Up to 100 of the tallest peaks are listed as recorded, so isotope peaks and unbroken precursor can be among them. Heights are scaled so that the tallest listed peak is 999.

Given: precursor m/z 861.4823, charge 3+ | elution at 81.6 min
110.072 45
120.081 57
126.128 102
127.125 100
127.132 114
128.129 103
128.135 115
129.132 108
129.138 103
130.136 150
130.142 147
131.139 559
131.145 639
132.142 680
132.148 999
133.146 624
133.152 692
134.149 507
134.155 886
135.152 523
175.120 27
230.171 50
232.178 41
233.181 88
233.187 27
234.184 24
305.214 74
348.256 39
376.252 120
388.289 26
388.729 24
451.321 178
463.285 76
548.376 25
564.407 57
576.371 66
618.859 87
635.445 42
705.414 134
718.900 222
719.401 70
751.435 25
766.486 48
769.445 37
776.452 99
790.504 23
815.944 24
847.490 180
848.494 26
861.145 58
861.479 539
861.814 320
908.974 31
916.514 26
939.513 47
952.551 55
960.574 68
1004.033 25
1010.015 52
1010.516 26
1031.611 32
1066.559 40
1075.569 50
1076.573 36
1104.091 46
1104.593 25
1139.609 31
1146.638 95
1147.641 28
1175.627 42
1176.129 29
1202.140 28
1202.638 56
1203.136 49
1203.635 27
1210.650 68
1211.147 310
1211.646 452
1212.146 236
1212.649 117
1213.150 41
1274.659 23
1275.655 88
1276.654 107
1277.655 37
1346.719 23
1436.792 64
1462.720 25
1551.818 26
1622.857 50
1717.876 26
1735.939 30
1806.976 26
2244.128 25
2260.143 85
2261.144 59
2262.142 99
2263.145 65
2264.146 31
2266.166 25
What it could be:
1) (tmtpro)-ASLEAAIADAEQRGEMAIK(tmtpro) - firm
Modifications: a TMTpro tag on the N-terminus and a TMTpro tag on K19
Elemental formula: C98[13C]14H190N26[15N]4O36S
Calculated monoisotopic mass: 2581.4031 Da
Mass error: +8.5 ppm
Intensity explained: 78%
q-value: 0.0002
Protein: Keratin, type II cytoskeletal 8 (Krt8, P11679)
Position in protein: 335-353
Taxon: Mus musculus
Precursor neutral mass: 2581.425 Da
Assignments: 126.128 tag reporter, 127.125 tag reporter, 127.132 tag reporter, 128.129 tag reporter, 128.135 tag reporter, 129.132 tag reporter, 129.138 tag reporter, 130.136 tag reporter, 130.142 tag reporter, 131.139 tag reporter, 131.145 tag reporter, 132.142 tag reporter, 132.148 tag reporter, 133.146 tag reporter, 133.152 tag reporter, 134.149 tag reporter, 134.155 tag reporter, 135.152 tag reporter, 305.214 whole tag, 348.256 a_1, 376.252 b_1, 451.321 y_1, 463.285 b_2, 548.376 a_3, 564.407 y_2, 576.371 b_3, 618.859 y_8++, 635.445 y_3, 705.414 b_4, 718.900 y_10++, 719.401 y_10++ 13C, 766.486 y_4, 776.452 b_5, 815.944 b_13++, 847.490 b_6, 848.494 b_6 13C, 861.479 parent+++, 861.814 parent+++ 13C, 908.974 b_15++, 939.513 y_15++, 952.551 y_6, 960.574 b_7, 1004.033 y_16++, 1010.015 b_17++, 1010.516 b_17++ 13C, 1031.611 b_8, 1066.559 b_18++, 1104.091 y_18++, 1104.593 y_18++ 13C, 1146.638 b_9, 1147.641 b_9 13C, 1346.719 b_11, 1436.792 y_10, 1551.818 y_11, 1622.857 y_12, 1735.939 y_13, 1806.976 y_14

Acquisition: Sample origin: Mus musculus. Digestion protease: trypsin. Fragmentation by HCD; spectra measured on Orbitrap Exploris 480.